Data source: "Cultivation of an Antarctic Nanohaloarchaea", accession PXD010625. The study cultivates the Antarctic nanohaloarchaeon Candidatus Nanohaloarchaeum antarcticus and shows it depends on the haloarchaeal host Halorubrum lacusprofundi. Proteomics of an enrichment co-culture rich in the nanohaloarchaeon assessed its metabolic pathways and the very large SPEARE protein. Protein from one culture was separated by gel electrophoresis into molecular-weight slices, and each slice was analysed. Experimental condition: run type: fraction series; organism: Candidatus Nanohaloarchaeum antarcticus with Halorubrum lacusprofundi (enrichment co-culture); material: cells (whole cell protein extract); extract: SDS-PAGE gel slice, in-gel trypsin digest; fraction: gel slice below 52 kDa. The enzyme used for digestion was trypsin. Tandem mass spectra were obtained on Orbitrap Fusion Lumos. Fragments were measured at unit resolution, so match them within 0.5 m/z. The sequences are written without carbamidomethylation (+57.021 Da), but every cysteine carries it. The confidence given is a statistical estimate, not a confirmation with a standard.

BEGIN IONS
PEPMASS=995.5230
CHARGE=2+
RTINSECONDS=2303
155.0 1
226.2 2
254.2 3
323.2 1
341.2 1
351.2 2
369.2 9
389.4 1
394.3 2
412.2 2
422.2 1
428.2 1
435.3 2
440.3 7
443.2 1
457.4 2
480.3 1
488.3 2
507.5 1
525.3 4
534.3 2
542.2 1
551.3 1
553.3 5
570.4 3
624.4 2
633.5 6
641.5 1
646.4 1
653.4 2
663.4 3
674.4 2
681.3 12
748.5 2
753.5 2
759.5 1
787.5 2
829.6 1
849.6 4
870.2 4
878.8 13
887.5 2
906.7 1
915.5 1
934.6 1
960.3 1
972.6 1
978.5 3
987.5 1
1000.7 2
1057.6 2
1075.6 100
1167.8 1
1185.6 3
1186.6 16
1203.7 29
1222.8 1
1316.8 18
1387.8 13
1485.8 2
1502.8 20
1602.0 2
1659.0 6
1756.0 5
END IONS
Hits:
* AYPGVDALQPETDVVFLR (prob. 90%)
Mods: none | Formula: C91H140N22O28 | Monoisotopic mass: 1989.0207 Da | Precursor mass error: +5.4 ppm | Explained intensity: 71% | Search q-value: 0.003 | Neutral mass: 1989.031 Da
Matched peaks:
1075.6,y9
1203.7,y10
1502.8,y13
1316.8,y11
1186.6,y10-NH3
878.8,y16++
1387.8,y12
633.5,y5
1659.0,y15
1756.0,y16
849.6,y7
1185.6,y10-H2O
978.5,y8
435.3,y3
1485.8,y13-NH3
748.5,y6
534.3,y4
1602.0,y14
915.5,b9